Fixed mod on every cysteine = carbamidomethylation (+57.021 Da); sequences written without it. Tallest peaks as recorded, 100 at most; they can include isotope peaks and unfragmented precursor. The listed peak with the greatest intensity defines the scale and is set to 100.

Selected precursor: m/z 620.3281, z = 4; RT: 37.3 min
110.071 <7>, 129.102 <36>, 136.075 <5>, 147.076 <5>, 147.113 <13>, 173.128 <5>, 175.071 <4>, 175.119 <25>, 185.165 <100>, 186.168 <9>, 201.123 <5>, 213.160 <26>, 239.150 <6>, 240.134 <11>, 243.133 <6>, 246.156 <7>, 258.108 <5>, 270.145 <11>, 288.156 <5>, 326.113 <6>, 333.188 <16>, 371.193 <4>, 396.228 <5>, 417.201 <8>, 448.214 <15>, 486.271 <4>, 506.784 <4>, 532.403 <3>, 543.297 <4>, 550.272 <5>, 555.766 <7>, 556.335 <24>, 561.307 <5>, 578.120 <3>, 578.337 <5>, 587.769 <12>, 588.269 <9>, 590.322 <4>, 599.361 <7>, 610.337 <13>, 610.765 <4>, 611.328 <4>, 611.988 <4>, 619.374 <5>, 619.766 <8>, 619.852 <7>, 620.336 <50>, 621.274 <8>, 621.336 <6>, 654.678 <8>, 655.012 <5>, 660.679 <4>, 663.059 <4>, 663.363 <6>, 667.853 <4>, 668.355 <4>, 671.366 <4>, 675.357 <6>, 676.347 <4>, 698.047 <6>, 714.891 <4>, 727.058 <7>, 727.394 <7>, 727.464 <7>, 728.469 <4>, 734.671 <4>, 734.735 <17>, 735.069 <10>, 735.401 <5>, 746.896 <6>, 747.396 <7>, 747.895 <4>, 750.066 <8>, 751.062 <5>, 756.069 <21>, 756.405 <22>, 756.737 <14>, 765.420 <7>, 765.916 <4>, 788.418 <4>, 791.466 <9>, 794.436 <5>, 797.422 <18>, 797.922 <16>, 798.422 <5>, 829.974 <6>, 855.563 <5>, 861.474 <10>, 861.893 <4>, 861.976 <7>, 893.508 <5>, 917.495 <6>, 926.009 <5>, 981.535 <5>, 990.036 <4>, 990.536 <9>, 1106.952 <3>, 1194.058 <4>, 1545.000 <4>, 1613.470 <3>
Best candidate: VISSIEQKTSADGNEKKIEM(+15.99)VR
Posterior probability: 0.90
Mods: oxidation on M20
Formula: C103H180N30O38S
Calculated monoisotopic mass: 2477.2796 Da
Matched intensity: 43%
Backbone bonds with an ion: 10 of 21
Source protein: 14-3-3 protein gamma (YWHAG, P61981)
Location: 62-83
Taxon: Homo sapiens
Precursor neutral mass: 2477.283 Da
Order not fixed by the main ion series: V1-I2, I5-T9, S10-A11, G13-K16, E19-V21
Assignments:
* 175.119 = y_1
* 550.272 = y_4
* 663.363 = y_5
* 791.466 = y_6
* 396.228 = y_6++
* 610.337 = y_10++
* 667.853 = y_11++
* 746.896 = y_13++
* 698.047 = y_18+++
* 727.058 = y_19+++
* 756.069 = y_20+++
* 213.160 = b_2
* 486.271 = y_4-CH4SO
* 599.361 = y_5-CH4SO
* 578.337 = y_10-CH4SO++
* 611.328 = b_6-H2O
* 185.165 = a_2
* 620.336 = precursor++++
* 288.156 = internal ISS
* 371.193 = internal IEQ
* 417.201 = internal SSIE
* 186.168 = a_2 isotope
* 668.355 = y_11++ isotope
* 727.394 = y_19+++ isotope
* 747.396 = y_13++ isotope
* 747.895 = y_13++ 2nd isotope
* 756.405 = y_20+++ isotope
* 756.737 = y_20+++ 2nd isotope

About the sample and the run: Taxon: Homo sapiens. Experimental condition: clinical group: histologically normal; time: adult; material: frontal cortex; extract: basic reversed-phase peptide fractionation; method: basic reversed-phase fractionation, LTQ Orbitrap Elite; fraction: 19. Proteins were subjected to digestion with trypsin. The fragments were produced by HCD.